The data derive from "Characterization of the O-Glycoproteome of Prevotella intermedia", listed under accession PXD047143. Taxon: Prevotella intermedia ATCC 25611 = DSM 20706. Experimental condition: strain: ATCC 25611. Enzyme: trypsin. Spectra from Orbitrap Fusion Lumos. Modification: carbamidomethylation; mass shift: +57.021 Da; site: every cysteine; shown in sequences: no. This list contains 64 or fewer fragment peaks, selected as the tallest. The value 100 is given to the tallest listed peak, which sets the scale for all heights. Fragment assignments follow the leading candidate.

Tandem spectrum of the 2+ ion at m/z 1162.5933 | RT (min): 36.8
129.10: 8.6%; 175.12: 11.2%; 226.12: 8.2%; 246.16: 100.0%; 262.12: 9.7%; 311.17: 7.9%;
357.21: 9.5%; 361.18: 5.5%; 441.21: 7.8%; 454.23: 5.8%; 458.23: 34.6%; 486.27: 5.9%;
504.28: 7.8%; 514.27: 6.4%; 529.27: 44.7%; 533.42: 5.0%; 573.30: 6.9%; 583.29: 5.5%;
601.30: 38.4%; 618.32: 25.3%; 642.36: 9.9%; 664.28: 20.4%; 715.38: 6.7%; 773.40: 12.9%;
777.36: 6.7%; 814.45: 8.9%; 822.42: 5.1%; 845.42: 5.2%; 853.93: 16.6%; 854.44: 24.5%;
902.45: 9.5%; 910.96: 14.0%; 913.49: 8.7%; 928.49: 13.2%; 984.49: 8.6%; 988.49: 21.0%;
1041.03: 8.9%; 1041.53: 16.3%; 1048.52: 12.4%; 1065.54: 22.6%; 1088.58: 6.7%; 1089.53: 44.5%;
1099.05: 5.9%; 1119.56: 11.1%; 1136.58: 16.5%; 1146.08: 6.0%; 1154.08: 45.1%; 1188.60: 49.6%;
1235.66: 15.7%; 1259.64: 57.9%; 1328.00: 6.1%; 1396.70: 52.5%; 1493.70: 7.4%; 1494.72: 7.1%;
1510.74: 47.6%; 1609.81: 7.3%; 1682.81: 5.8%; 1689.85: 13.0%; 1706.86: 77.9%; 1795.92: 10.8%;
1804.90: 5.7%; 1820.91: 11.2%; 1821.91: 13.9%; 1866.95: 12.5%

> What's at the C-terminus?
Arginine [R].

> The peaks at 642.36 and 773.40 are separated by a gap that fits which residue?
Between the peaks lies a gap of 131.04, matching methionine (M), for which the residue mass is 131.04.

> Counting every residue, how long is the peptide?
21 residues.

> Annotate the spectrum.
175.12 is y1, 226.12 is b2-H2O, 246.16 is y2, 262.12 is FN internal, 311.17 is NPV internal, 357.21 is b3, 361.18 is y3, 441.21 is y4-NH3, 458.23 is y4, 486.27 is b4-H2O, 504.28 is b4, 529.27 is y5, 601.30 is b5-NH3, 618.32 is b5, 642.36 is y6, 715.38 is b6, 773.40 is y7, 814.45 is b7, 845.42 is y16-NH3^2+, 853.93 is y16^2+, 854.44 is y16^2+ iso1, 910.96 is y17^2+, 928.49 is b8, 984.49 is y18^2+, 988.49 is y9, 1041.03 is y19^2+, 1041.53 is y19^2+ iso1, 1048.52 is b9-NH3, 1065.54 is b9, 1089.53 is y10, 1119.56 is b10-NH3, 1136.58 is b10, 1154.08 is prec-NH3^2+, 1188.60 is y11, 1235.66 is b11, 1259.64 is y12, 1396.70 is y13, 1493.70 is y14-NH3, 1510.74 is y14, 1609.81 is y15, 1689.85 is y16-NH3, 1706.86 is y16, 1795.92 is b16, 1820.91 is y17, 1821.91 is y17 iso1, 1866.95 is b17

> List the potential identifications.
KDIFNPVNHAVTSQMIAPDAR
How sure: 0.99
Other candidates: none found

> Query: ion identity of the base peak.
Identity of m/z 246.16: y2 - the last 2 residues (AR), charge 1+.

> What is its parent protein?
Type IX secretion system protein PorV domain-containing protein (CTM53_03935, A0A2G9IGI5), residues 26 to 46 (not unique: other genes encoding it, 9).

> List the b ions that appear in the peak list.
b3, b4, b5, b6, b7, b8, b9, b10, b11, b16 and b17.

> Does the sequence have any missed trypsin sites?
missed=1; after K1.